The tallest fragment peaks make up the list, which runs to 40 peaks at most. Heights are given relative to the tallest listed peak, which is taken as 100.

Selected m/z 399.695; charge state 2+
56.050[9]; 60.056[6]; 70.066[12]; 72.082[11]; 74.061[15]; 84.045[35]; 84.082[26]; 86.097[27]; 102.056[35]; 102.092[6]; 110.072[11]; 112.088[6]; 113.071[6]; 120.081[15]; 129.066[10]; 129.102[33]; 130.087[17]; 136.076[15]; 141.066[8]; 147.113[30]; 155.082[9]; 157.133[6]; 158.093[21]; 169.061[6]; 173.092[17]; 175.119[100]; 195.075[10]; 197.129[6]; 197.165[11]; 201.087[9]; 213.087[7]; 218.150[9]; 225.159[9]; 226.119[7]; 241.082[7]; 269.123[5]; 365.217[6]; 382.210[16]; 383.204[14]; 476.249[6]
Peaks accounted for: [(84.045, "Q-NH3 immonium"), (84.082, "K-NH3 immonium"), (120.081, "F immonium"), (129.102, "y1-H2O"), (130.087, "y1-NH3"), (147.113, "y1"), (218.150, "y2"), (365.217, "y3"), (476.249, "y4-NH3")]
Peptide call: M[Oxidation]SAQFAK (90%)
PTMs: oxidation on M1
Chemical formula: C34H55N9O11S
Matched intensity: 29%
Backbone bonds with an ion: 3 of 6
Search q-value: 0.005
From protein: Retinoid-inducible serine carboxypeptidase (CELE_Y32F6A.5, G5EDP0)
Residues: 163-169
Species: Caenorhabditis elegans

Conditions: Species in the dataset: Caenorhabditis elegans and Homo sapiens. Digestion of the proteins employed trypsin. Precursors were fragmented using HCD; instrument: Q Exactive HF.